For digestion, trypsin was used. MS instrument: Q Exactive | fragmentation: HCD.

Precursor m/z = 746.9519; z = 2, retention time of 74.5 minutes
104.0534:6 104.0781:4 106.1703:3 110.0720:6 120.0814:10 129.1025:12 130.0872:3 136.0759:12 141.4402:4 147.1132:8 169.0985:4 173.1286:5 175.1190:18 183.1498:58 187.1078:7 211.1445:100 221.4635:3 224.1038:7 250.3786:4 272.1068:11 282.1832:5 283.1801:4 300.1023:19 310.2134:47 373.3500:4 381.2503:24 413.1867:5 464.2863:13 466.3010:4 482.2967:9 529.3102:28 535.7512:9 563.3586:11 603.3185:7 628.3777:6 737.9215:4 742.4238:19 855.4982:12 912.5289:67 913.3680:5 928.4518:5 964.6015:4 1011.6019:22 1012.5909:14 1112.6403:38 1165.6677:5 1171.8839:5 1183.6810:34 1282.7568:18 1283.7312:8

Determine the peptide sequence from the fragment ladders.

Taking the precursor at m/z 746.9519 with its charge of 2+, we get a neutral mass of 1491.889 Da.

From a start of water plus a proton (19.018), the y ions read from the C-terminal end:
y1 175.1190: +156.1012 = R
y? 529.3102: +354.1912 = a gap that this step does not resolve
y? 628.3777: +99.0675 = V
y? 742.4238: +114.0461 = N
y? 855.4982: +113.0744 = L/I
y? 912.5289: +57.0307 = G
y? 1011.6019: +99.0730 = V
y? 1112.6403: +101.0384 = T
y? 1183.6810: +71.0407 = A
y? 1282.7568: +99.0758 = V
Step from the final y ion to the whole peptide (MH+): 210.14 = possibly L/I + P

b ions in order from the N-terminus, measured from a proton (1.007):
b2 211.1445: +210.1372 = possibly L/I + P
b3 310.2134: +99.0689 = V
b4 381.2503: +71.0369 = A
b5 482.2967: +101.0464 = T

That gives {210.1372}VATVGLNV{354.1912}R; these steps do not settle the rest. Leu and Ile weigh the same, so both are written L.

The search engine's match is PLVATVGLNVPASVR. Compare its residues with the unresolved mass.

PL weighs 210.137, for the gap of 210.1372.
PASV weighs 354.190, for the gap of 354.1912.
Total: 1491.877 Da calculated, 1491.889 Da from the precursor.

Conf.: near certain, 99%
Peak annotations: y1 +R = 175.12 | y5 = 529.31 | y6 +V = 628.38 | y7 +N = 742.42 | y8 +L = 855.50 | y9 +G = 912.53 | y10 +V = 1011.60 | y11 +T = 1112.64 | y12 +A = 1183.68 | y13 +V = 1282.76 | b2 +PL = 211.14 | b3 +V = 310.21 | b4 +A = 381.25 | b5 +T = 482.30 | y12-18 = 1165.67 | b5-18 = 464.29 | b6-18 = 563.36 | a2 = 183.15 | int PA = 169.10 | int SV = 187.11